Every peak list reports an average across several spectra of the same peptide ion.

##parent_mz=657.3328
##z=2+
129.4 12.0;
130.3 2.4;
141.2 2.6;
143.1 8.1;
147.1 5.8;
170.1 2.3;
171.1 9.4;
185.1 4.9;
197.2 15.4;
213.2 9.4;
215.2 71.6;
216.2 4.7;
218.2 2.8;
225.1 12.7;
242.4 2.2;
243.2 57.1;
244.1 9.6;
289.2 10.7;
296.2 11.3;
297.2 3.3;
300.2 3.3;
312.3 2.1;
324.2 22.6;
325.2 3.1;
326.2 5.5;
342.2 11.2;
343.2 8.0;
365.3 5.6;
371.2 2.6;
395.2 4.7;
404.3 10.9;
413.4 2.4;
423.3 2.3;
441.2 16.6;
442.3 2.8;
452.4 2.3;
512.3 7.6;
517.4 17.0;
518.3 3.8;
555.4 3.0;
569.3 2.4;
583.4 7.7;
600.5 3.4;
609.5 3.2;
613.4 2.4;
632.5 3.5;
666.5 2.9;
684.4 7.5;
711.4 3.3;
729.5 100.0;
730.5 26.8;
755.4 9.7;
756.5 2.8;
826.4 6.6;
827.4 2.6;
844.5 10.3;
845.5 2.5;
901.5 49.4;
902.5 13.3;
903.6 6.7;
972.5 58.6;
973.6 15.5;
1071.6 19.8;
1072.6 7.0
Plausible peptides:
  ELVAGDPDLDAAK (99%)
Elemental formula: C56H92N14O22
Assigned peaks: y1 (147.1), a2 (215.2), y2 (218.2), b2-H2O (225.1), b2 (243.2), y3 (289.2), b3-H2O (324.2), b3 (342.2), y7++ (365.3), b4-H2O (395.2), y4 (404.3), b4 (413.4), b5-H2O (452.4), y5 (517.4), y5 isotope (518.3), y6 (632.5), y7-H2O (711.4), y7 (729.5), y7 isotope (730.5), y8-H2O (826.4), y8 (844.5), y8 isotope (845.5), y9 (901.5), y9 isotope (902.5), y10 (972.5), y10 isotope (973.6), y11 (1071.6), y11 isotope (1072.6)

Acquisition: Sample from Zea mays. Fragmentation = HCD. The fragment scans are low resolution (about ±0.5 m/z).